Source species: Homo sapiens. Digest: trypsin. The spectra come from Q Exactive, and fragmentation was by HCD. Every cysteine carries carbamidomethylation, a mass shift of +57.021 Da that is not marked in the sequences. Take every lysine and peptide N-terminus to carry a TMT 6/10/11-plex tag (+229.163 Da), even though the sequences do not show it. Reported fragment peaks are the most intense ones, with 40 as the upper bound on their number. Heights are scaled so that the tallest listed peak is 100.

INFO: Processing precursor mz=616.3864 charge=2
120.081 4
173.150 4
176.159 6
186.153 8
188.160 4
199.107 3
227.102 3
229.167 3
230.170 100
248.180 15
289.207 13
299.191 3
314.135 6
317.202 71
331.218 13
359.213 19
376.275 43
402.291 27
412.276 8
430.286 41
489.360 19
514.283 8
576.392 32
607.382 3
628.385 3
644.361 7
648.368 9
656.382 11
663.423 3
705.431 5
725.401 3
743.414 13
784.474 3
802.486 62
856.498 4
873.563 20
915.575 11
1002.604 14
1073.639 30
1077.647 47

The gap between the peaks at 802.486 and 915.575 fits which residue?
The separation is 113.089, consistent with leucine or isoleucine (L/I) at residue mass 113.084.

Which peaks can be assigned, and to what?
y1 +K 376.28; y2 +L 489.36; y3 +S 576.39; y4 +E 705.43; y5 +P 802.49; y6 +L 915.58; b1 +S 317.20; b2 +L 430.29; b4 +PE 656.38; b5 +S 743.41; b6 +L 856.50; y5-H2O 784.47; b2-H2O 412.28; b5-H2O 725.40; a1 289.21; a2 402.29; a4 628.39; parent-H2O 2+ 607.38; PE-CO internal 199.11; PE internal 227.10; PES internal 314.14; intact tag 230.17

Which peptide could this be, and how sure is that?
- SLPESLK: 0.85

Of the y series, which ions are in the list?
y1, y2, y3, y4, y5 and y6.